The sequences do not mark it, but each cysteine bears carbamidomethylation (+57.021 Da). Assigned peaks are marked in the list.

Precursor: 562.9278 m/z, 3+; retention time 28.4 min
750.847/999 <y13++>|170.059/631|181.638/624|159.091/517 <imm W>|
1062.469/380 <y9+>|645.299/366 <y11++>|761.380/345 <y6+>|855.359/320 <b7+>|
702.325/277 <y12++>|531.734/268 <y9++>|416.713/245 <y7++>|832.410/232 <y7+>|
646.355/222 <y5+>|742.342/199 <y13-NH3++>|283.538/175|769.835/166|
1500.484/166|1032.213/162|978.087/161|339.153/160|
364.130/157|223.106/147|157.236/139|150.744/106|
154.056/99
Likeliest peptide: WPNNLDDADEVRDK [99%]
Mods: none
Molecular formula: C71H107N21O27
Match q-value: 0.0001
Protein: Protein EAR1 (EAR1, Q03212)
Order taken from the database: N4-L5, E10-K14

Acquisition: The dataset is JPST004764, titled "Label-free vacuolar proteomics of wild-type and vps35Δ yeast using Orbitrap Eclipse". The material is from Saccharomyces cerevisiae. Sample conditions: strain: BY4741; material: isolated vacuoles; genotype: vps35 deletion; time: stationary phase. Enzyme: trypsin. Note that the data were acquired on Orbitrap Eclipse with HCD fragmentation.